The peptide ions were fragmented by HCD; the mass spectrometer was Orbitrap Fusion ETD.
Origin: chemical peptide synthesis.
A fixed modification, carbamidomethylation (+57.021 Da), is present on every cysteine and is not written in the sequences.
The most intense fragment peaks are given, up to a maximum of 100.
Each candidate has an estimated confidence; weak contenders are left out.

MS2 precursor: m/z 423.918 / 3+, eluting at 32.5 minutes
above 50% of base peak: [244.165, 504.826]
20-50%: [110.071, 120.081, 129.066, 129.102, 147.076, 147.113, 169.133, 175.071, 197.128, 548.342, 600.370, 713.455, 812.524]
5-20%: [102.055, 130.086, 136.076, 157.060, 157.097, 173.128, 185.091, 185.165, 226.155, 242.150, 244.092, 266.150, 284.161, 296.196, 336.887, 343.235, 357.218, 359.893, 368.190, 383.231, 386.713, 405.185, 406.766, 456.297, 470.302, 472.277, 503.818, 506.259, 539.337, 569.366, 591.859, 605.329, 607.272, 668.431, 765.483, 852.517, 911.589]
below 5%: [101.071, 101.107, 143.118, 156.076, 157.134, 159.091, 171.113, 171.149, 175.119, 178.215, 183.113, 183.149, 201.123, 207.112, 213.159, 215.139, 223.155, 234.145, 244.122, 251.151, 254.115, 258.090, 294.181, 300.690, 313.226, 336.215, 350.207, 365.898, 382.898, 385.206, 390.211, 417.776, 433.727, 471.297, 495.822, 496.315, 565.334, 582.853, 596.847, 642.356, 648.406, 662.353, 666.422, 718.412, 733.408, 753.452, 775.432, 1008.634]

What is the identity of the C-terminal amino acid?
K, lysine.

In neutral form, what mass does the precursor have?
By the relation M = (m/z − 1.00728) × 3, M is 1268.732 Da.

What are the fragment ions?
147.113: y1 +K, 244.165: y2 +P, 343.235: y3 +V, 472.277: y4 +E, 600.370: y5 +K, 300.690: y5++, 713.455: y6 +L, 812.524: y7 +V, 406.766: y7++, 911.589: y8 +V, 456.297: y8++, 1008.634: y9 +P, 504.826: y9++, 336.887: y9+++, 548.342: y10++ +S, 365.898: y10+++, 591.859: y11++ +S, 175.071: b2 +SS, 129.102: y1-H2O, 130.086: y1-NH3, 226.155: y2-H2O, 495.822: y9-H2O++, 496.315: y9-NH3++, 539.337: y10-H2O++, 582.853: y11-H2O++, 157.060: b2-H2O, 244.092: b3-H2O, 147.076: a2, 157.097: internal SP-CO, 169.133: internal PV-CO, 185.091: internal SP, 185.165: internal VL-CO, 197.128: internal PV, 213.159: internal VL, 266.150: internal SPV-H2O, 284.161: internal SPV, 296.196: internal PVV, 357.218: internal KEV, 383.231: internal SPVV, 470.302: internal VLKE, 666.422: internal PVVLKE, 101.107: immonium K, 102.055: immonium E, 471.297: internal VLKE 13C

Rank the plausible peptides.
SSSPVVLKEVPK
Confidence in the match: secure, 99%